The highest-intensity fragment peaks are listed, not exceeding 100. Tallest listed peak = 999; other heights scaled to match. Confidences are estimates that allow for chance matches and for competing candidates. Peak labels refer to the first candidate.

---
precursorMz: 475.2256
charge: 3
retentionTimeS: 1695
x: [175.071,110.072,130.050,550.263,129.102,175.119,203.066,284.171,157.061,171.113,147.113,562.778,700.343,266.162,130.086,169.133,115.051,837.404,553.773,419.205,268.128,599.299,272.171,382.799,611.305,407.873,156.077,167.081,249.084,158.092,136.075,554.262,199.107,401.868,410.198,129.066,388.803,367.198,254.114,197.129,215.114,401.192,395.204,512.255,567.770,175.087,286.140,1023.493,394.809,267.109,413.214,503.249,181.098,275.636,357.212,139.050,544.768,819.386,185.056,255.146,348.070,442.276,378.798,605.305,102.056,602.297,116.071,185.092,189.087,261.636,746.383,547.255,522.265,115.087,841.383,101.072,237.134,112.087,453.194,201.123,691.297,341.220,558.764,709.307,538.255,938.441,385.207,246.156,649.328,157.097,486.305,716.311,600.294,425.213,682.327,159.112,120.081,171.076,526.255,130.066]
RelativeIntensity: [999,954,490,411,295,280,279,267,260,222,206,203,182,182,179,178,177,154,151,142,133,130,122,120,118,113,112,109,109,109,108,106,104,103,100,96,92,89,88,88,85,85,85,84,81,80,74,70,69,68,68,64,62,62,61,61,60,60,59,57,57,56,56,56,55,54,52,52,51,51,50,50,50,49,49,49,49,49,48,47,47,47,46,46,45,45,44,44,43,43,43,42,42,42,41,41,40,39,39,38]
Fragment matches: 147.113 y1 +K | 284.171 y2 +H | 413.214 y3 +E | 599.299 y4 +W | 700.343 y5 +T | 837.404 y6 +H | 419.205 y6^2 | 1023.493 y8 +SV | 512.255 y8^2 | 562.778 y9^2 +T | 611.305 y10^2 +P | 407.873 y10^3 | 203.066 b2 +DS | 129.102 y1-18 | 130.086 y1-17 | 266.162 y2-18 | 395.204 y3-18 | 682.327 y5-18 | 819.386 y6-18 | 410.198 y6-18^2 | 503.249 y8-18^2 | 553.773 y9-18^2 | 554.262 y9-17^2 | 602.297 y10-18^2 | 185.056 b2-18 | 175.071 a2 | 157.097 internal SP-28 | 167.081 internal SP-18 | 171.076 internal TS-18 | 171.113 internal PT-28 | 181.098 internal PT-18 | 185.092 internal SP | 189.087 internal TS | 199.107 internal PT | 237.134 internal VH | 267.109 internal EH | 268.128 internal SPT-18 | 286.140 internal SPT | 385.207 internal PTSV | 425.213 internal TSVH | 522.265 internal PTSVH | 102.056 imm E | 110.072 imm H
Putative peptide: DSPTSVHTWEHK, 0.99
Chemical formula: C62H90N18O21
Calculated mass: 1422.6528 Da
Error: +1.5 ppm
Matched intensity: 56%
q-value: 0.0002
Observed mass: 1422.655 Da
Residues whose order the peaks leave open: D1-S2, S5-V6

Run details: The protease here was trypsin. Instrument = Q Exactive HF; fragmentation = HCD.